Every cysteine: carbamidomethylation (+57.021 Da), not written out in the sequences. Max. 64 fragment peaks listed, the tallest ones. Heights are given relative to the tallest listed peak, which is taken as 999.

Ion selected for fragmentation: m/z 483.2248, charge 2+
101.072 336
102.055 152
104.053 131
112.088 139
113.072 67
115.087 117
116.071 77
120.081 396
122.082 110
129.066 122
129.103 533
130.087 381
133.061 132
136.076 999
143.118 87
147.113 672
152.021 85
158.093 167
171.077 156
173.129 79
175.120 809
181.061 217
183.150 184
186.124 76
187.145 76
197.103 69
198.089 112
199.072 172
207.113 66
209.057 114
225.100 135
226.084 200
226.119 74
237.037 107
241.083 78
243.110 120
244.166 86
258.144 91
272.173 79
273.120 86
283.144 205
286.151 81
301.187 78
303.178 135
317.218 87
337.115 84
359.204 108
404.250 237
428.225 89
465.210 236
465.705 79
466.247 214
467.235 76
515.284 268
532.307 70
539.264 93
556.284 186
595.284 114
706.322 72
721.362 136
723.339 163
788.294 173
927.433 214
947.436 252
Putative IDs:
1) QNQEYQR (confidence 99%)
PTMs: none
Chemical formula: C39H60N14O15
Error: -1.3 ppm
Matched intensity: 34%
Cleavages seen: 5 of 6
Protein match: Keratin, type I cytoskeletal 19 (KRT19, P08727)
Measured neutral mass: 964.435 Da
Stretches of unproven order: Q1-N2
Fragment ions: {"a1": 101.072, "imm E": 102.055, "imm R-NH3": 112.088, "imm Y": 136.076, "y1-NH3": 158.093, "y1": 175.120, "b2-H2O": 225.100, "b2-NH3": 226.084, "b2": 243.110, "y2-NH3": 286.151, "y2": 303.178, "y3": 466.247, "y4": 595.284, "y5-NH3": 706.322, "y5": 723.339}

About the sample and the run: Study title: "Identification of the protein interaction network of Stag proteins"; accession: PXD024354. The analysed material came from Homo sapiens. Experimental condition: strain: HCT116 RAD21-mAID-mClover OsTIR1; material: chromatin-bound protein immunoprecipitate. For digestion, trypsin was used. Instrument used: Q Exactive. Multiply charged fragments may be listed at their singly charged m/z, since the data were charge-deconvoluted.